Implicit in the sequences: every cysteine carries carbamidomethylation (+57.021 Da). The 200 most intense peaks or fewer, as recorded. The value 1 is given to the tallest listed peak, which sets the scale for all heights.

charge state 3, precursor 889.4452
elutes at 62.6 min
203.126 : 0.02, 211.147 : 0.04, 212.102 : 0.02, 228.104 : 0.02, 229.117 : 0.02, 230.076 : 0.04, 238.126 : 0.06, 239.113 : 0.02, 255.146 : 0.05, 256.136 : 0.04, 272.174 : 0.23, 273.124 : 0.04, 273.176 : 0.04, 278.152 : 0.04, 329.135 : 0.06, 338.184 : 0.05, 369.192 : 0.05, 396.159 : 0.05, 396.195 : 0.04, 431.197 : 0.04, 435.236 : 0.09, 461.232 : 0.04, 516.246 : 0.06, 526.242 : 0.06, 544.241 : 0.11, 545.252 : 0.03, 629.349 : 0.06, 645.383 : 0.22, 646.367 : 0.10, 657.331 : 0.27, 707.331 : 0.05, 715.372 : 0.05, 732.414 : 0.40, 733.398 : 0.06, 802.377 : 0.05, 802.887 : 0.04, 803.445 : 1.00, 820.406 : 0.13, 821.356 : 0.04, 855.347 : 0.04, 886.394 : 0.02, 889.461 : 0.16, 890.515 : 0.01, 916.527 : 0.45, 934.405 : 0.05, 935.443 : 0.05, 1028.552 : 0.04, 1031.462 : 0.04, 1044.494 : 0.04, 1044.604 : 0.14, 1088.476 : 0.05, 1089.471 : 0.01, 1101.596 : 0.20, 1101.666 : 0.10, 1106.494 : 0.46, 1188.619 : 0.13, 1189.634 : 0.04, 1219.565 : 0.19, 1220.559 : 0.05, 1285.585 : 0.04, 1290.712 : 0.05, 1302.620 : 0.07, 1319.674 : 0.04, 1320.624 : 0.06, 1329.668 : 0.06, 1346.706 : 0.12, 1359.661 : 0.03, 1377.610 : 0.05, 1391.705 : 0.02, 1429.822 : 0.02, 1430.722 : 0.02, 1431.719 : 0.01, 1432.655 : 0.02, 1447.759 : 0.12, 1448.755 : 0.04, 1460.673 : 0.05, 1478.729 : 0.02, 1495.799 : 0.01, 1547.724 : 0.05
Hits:
* ATFSHLYGNDITGTSGQIASPLYPR - almost certain
Mods: none
Molecular formula: C119H180N32O38
Monoisotopic mass: 2665.3136 Da
Mass error: +0.1 ppm
Backbone bonds with an ion: 15 of 24
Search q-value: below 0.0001
Order not fixed by the main ion series: A1-H5, G8-D10, G13-T14, P21-L22, P24-R25
Fragment annotation: 803.45 y7, 1106.49 b10, 916.53 y8, 732.41 y6, 657.33 b6, 272.17 y2, 645.38 y5, 1101.60 y10, 1219.57 b11, 1044.60 y9, 820.41 b7, 1188.62 y11, 1447.76 y14, 1346.71 y13, 544.24 b5, 435.24 y3, 1302.62 b12-H2O, 1320.62 b12, 526.24 b5-H2O, 1329.67 y13-NH3, 1088.48 b10-H2O, 255.15 y2-NH3, 338.18 internal SHL, 715.37 y6-NH3, 1220.56 b11 isotope, 1460.67 b14-H2O, 802.38 b7-H2O, 1547.72 b15-H2O, 273.18 y2 isotope, 230.08 internal ND, 1448.76 y14 isotope, 1359.66 b13-H2O, 229.12 internal DI, 1430.72 y14-NH3, 1089.47 b10-H2O isotope, 1431.72 y14-NH3 isotope

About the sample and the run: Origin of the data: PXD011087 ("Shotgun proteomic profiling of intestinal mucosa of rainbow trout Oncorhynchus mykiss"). Sample: Oncorhynchus mykiss. Conditions of this sample: material: posterior intestinal mucosa; treatment: Yersinia ruckeri biotype 2 (A7959-11) bath exposure; time: 3 days post exposure; extract: FASP tryptic digest. Proteolytic enzyme: trypsin. Data were collected on TripleTOF 5600.